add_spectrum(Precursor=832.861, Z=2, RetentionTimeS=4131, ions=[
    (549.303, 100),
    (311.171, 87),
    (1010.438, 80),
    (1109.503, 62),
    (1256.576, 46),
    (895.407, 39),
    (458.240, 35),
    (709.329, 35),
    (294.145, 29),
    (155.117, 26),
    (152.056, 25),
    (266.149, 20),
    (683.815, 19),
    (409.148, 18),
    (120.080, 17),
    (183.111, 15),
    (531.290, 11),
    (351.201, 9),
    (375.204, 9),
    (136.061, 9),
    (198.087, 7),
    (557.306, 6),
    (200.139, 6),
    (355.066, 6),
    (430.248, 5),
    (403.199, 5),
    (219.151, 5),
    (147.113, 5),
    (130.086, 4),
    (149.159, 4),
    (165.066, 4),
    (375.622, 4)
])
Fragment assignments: y1 +K at 147.113; y3 +GF at 351.201; y5 +PT at 549.303; y6 +C[Carbamidomethyl] at 709.329; y7 +W at 895.407; y8 +D at 1010.438; y9 +V at 1109.503; y10 +F at 1256.576; b3 +S[Phospho]IQ at 409.148; y1-NH3 at 130.086; y5-H2O at 531.290; y11-H2O++ at 683.815; b2-H3PO4 at 183.111; b3-H3PO4 at 311.171; b4-H3PO4 at 458.240; b5-H3PO4 at 557.306; int. QFV at 375.204; int. PTGF at 403.199; imm. F at 120.080
Putative peptide: S[Phospho]IQFVDWC[Carbamidomethyl]PTGFK
Probability: 99%
Competing matches: -
Elemental formula: C74H106N17O23PS | Explained intensity: 80% | Backbone bonds with an ion: 8 of 12 | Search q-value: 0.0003 | Neutral mass: 1663.707 Da

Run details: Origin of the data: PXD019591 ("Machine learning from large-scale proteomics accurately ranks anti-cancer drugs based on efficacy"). The sample was prepared from Homo sapiens. Conditions of this sample: material: cancer cell line. Enzyme used for proteolysis: trypsin. Instrument = Q Exactive Plus.